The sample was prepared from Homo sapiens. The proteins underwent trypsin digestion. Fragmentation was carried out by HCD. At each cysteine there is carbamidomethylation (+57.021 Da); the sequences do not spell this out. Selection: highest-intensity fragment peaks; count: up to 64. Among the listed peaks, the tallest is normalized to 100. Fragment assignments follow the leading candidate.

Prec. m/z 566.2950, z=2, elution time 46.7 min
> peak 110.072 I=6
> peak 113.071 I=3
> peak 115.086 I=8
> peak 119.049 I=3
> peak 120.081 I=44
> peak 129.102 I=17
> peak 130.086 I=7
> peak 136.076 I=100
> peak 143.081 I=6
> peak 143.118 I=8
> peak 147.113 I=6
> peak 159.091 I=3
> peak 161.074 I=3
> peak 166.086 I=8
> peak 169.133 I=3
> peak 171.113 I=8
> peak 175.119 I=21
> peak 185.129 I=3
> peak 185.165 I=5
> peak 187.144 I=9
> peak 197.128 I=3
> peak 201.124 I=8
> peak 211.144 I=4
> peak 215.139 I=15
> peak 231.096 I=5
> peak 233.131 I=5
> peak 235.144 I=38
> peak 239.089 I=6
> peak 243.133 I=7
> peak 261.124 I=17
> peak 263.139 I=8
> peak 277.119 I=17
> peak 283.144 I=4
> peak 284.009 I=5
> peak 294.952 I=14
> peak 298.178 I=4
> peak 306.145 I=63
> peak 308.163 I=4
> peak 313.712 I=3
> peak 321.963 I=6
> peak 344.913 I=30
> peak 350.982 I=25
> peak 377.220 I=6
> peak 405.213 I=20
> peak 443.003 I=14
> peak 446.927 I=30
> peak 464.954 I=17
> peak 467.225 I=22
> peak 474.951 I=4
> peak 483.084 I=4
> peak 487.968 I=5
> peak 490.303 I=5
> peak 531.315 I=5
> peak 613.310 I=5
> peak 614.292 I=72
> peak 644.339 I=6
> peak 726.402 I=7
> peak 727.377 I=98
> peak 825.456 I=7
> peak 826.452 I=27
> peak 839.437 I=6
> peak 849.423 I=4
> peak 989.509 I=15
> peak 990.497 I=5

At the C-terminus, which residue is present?
Residue: arginine (R).

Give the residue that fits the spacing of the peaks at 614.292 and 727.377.
The separation is 113.085, consistent with leucine or isoleucine (L/I) at residue mass 113.084.

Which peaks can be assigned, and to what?
175.119 y(1) +R | 467.225 y(3) +YQ(deam) | 614.292 y(4) +F | 727.377 y(5) +L | 826.452 y(6) +V | 989.509 y(7) +Y | 143.081 b(2) +AA | 306.145 b(3) +Y | 405.213 b(4) +V | 115.086 a(2) | 377.220 a(4) | 235.144 YV-CO internal | 263.139 YV internal | 120.081 immonium F | 136.076 immonium Y

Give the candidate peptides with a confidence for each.
1. AAYVLFYQ(deam)R [99%]

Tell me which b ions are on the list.
b2, b3 and b4.

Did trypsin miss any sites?
Missed cleavages: none.

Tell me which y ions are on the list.
y1, y3, y4, y5, y6 and y7.

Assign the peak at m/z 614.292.
The signal at m/z 614.292 is annotated y(4): the last 4 residues (FYQR), charge 1+.